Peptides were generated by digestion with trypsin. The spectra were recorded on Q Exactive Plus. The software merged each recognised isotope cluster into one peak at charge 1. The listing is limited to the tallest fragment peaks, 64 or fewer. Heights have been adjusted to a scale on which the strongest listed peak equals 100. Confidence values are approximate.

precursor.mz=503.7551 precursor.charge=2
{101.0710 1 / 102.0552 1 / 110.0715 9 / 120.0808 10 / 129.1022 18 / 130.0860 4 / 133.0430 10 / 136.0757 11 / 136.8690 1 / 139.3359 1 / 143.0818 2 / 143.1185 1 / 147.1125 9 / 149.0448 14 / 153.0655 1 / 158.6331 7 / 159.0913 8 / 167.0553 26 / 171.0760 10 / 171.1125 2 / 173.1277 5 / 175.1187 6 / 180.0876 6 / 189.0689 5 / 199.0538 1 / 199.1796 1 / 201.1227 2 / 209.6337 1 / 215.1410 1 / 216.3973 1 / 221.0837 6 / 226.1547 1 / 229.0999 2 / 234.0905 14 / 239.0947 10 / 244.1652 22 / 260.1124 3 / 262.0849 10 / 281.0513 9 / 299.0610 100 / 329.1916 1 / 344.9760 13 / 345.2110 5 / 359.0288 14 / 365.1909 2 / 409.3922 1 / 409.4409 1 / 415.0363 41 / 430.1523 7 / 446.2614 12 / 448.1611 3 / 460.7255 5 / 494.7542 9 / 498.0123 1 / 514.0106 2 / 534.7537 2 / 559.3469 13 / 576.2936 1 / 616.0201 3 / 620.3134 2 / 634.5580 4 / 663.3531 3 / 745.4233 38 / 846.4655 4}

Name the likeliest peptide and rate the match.
C[Carbamidomethyl]TWLTTPK (confidence 99%)

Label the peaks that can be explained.
- 745.4233: y6
- 244.1652: y2
- 129.1022: y1-H2O
- 234.0905: a2
- 559.3469: y5
- 446.2614: y4
- 133.0430: a1
- 262.0849: b2
- 147.1125: y1
- 494.7542: parent-H2O++
- 159.0913: W immonium
- 430.1523: b3-H2O
- 345.2110: y3
- 846.4655: y7
- 130.0860: y1-NH3
- 448.1611: b3
- 226.1547: y2-H2O

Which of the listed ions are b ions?
b2 and b3.

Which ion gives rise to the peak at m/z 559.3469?
m/z 559.3469 is due to y5, that is, the last 5 residues (LTTPK), charge 1+.